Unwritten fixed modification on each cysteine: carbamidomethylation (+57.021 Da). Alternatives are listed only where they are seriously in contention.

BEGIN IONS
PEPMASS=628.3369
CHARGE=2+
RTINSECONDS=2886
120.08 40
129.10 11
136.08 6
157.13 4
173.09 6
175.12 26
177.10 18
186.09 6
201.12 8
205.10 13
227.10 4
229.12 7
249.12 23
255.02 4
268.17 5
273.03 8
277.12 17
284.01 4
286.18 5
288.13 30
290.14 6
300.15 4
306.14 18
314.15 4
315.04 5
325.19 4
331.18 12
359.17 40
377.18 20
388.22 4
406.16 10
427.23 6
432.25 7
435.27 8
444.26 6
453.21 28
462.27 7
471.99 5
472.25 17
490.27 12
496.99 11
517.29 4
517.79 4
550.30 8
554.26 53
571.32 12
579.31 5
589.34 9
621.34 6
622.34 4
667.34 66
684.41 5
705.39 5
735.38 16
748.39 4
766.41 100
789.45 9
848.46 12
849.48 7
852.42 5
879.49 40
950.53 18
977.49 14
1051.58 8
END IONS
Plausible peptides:
  GFTAIVLTYDR, almost certain, 99%
Modified residues: none; Molecular formula: C58H90N14O17; Cleavages seen: 9 of 10; Protein: Exostosin-2 (EXT2, Q93063); Location: 455-465; Protein's organism: Homo sapiens; Neutral mass: 1254.659 Da
Fragment annotation:
y1 175.12
y2 290.14
y3 453.21
y4 554.26
y5 667.34
y6 766.41
y7 879.49
y8 950.53
y9 1051.58
b2 205.10
b3 306.14
b4 377.18
b5 490.27
b6 589.34
y6-18 748.39
y9-18^2 517.29
b3-18 288.13
b4-18 359.17
b5-18 472.25
b6-18 571.32
b7-18 684.41
a2 177.10
a5 462.27
TA internal 173.09
FT internal 249.12
TAI-18 internal 268.17
TAI internal 286.18
imm F 120.08
imm Y 136.08
y9-18^2+i 517.79

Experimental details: The sample material stems from Homo sapiens. Fragmentation type: HCD.